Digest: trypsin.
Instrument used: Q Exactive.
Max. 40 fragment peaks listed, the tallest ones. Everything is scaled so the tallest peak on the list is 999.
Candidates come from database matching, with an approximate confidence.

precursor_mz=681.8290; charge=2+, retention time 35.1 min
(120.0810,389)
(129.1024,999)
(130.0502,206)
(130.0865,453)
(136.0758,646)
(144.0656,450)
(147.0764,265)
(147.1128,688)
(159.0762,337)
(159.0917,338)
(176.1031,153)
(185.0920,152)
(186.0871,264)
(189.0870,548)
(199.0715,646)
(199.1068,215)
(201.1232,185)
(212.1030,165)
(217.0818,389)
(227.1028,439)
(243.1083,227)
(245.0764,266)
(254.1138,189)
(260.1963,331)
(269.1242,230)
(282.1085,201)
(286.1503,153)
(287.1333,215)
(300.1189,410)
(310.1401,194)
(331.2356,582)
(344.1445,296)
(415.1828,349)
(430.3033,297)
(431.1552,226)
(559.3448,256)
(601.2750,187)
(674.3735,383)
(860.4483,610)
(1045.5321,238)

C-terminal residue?
Lysine, symbol K.

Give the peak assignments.
147.1128 -> y1 +K; 260.1963 -> y2 +I; 331.2356 -> y3 +A; 430.3033 -> y4 +V; 559.3448 -> y5 +E; 674.3735 -> y6 +D; 860.4483 -> y7 +W; 1045.5321 -> y9 +GQ; 217.0818 -> b2 +DT; 129.1024 -> y1-H2O; 130.0865 -> y1-NH3; 199.0715 -> b2-H2O; 300.1189 -> b3-H2O; 189.0870 -> a2; 159.0762 -> internal-TG; 186.0871 -> internal-GQ; 245.0764 -> internal-DE; 269.1242 -> internal-TGQ-H2O; 287.1333 -> internal-TGQ; 344.1445 -> internal-DEV; 415.1828 -> internal-DEVA; 431.1552 -> internal-WDE; 159.0917 -> immonium W

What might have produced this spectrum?
DTTGQWDEVAIK (0.99)

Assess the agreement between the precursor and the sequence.
The calculated m/z is 681.8304, so the error is -2.1 ppm.

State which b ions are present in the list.
b2.